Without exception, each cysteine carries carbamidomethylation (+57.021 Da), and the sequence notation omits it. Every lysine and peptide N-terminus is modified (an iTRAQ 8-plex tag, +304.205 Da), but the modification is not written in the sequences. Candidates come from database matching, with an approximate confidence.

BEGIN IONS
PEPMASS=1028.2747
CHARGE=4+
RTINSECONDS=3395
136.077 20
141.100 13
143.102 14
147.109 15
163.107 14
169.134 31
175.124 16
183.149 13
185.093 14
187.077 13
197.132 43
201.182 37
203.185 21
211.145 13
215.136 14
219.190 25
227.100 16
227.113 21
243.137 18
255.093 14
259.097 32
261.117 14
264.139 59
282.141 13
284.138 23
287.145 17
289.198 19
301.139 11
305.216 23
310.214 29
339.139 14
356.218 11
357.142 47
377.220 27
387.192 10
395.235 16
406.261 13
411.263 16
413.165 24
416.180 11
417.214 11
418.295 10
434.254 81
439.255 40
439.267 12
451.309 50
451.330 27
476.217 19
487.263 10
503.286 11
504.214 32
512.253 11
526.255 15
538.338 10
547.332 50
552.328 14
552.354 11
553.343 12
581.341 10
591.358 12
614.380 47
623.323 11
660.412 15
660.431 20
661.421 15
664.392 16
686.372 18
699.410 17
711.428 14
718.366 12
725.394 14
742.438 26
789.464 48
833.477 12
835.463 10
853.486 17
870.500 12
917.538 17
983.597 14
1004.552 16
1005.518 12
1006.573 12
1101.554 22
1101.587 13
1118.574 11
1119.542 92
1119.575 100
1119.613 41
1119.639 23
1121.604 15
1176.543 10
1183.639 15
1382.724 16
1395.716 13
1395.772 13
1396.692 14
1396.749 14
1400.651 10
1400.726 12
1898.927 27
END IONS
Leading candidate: EILEQSDPPSIPVLELFPSGDFPEGEIQQYK, probable
PTMs: only the fixed ones; Chemical formula: C174[13C]14H289N41[15N]2O59; Share of listed intensity explained: 35%; Cleavages seen: 14 of 30; Organism: Arachis hypogaea; Precursor neutral mass: 4109.070 Da; Order taken from the database: P8-S10, I11-F17, P18-F22, P23-E26, Y30-K31
Assignments: 136.077 -> imm. Y, 310.214 -> int IPV, 356.218 -> int ILE, 357.142 -> int PSGD, 406.261 -> a1, 413.165 -> int PEGE, 434.254 -> b1, 439.255 -> int PVLE, 503.286 -> int LELF, 547.332 -> b2, 614.380 -> y2, 660.431 -> b3, 699.410 -> int PVLELF, 742.438 -> y3, 789.464 -> b4, 853.486 -> y4-NH3, 870.500 -> y4, 917.538 -> b5, 983.597 -> y5, 1004.552 -> b6, 1101.587 -> b7-H2O, 1119.575 -> b7, 1382.724 -> b10-H2O, 1395.716 -> y9, 1400.726 -> b10, 1898.927 -> y14

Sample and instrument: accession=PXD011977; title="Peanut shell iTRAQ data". The sample was prepared from Arachis hypogaea. Enzyme: trypsin. Acquisition instrument: TripleTOF 5600.